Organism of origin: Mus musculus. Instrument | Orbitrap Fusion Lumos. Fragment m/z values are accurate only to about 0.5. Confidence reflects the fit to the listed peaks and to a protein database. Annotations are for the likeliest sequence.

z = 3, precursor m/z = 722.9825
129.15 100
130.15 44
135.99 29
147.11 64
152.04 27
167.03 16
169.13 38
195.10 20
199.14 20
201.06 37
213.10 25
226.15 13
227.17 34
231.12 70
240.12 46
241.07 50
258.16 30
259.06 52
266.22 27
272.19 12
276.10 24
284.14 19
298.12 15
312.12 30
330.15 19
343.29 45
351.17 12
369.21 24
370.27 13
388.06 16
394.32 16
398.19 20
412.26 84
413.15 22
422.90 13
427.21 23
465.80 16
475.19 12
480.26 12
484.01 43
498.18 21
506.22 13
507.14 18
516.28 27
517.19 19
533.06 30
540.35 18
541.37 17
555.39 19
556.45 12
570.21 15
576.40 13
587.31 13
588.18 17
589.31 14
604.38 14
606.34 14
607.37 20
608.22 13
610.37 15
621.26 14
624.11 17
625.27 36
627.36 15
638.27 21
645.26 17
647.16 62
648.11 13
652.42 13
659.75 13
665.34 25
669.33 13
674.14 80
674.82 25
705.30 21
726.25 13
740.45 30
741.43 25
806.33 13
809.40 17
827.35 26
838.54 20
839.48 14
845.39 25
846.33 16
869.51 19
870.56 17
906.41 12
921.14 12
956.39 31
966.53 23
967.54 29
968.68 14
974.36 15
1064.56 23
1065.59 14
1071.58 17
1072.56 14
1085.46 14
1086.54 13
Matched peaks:
y1-H2O+: 129.15
y1+: 147.11
a2+: 231.12
b2-H2O+: 241.07
b2+: 259.06
b3-H2O+: 312.12
b3+: 330.15
y3+: 343.29
y4-H3PO4+: 412.26
y4-H3PO4+ M+1: 413.15
y9++: 533.06
y5-H3PO4+: 540.35
b5+: 588.18
y5+: 638.27
b11++: 665.34
y6-H3PO4+: 669.33
y12++: 726.25
y7-H3PO4+: 740.45
b7-H2O+: 827.35
y7+: 838.54
b7+: 845.39
b7+ M+1: 846.33
y8-H3PO4+: 869.51
b8-H2O+: 956.39
y8+: 967.54
y8+ M+1: 968.68
b8+: 974.36
y9+: 1064.56
y9+ M+1: 1065.59
Candidate sequences:
- EEAEEKEEEPEAEKS[Phospho]PVK [99%]
Mods: phosphorylation on S15; Formula: C87H140N21O41P; From protein: Neurofilament medium polypeptide (Nefm, P08553); Position in protein: 488-505; Protein's organism: Mus musculus; Observed mass: 2165.926 Da; Order taken from the database: A12-E13, K14-S15, P16-V17